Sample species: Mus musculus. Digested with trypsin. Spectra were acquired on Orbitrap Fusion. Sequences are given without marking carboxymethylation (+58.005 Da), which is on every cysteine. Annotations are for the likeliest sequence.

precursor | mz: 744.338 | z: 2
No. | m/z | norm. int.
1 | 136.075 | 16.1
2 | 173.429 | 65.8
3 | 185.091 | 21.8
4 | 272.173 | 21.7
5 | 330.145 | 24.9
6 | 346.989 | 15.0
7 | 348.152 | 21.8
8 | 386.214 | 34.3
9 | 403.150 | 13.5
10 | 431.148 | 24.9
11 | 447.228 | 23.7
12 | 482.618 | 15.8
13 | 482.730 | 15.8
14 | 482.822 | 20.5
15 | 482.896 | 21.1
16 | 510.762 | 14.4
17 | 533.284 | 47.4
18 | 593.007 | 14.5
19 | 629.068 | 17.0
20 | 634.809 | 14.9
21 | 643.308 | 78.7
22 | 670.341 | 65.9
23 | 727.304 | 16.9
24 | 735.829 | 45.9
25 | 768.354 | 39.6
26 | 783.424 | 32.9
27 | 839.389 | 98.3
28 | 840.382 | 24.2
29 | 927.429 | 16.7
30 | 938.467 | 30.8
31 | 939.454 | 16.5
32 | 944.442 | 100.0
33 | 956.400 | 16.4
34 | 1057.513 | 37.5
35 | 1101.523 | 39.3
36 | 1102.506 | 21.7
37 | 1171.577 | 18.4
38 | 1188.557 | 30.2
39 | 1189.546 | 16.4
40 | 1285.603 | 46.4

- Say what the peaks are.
  y2 +PR at 272.17, y3 +N at 386.21, y4 +F at 533.28, y5 +H at 670.34, y6 +L at 783.42, y7 +C at 944.44, y8 +L at 1057.51, y9 +N at 1171.58, y10 +N at 1285.60, y10(2+) at 643.31, b4 at 431.15, y7-17 at 927.43, precursor-17(2+) at 735.83

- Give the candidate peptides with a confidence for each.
  1) DSNNLCLHFNPR (near certain)

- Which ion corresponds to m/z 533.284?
  Assignment for m/z 533.284: y4, i.e. the last 4 residues (FNPR), charge 1+.

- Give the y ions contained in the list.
  y2, y3, y4, y5, y6, y7, y8, y9 and y10.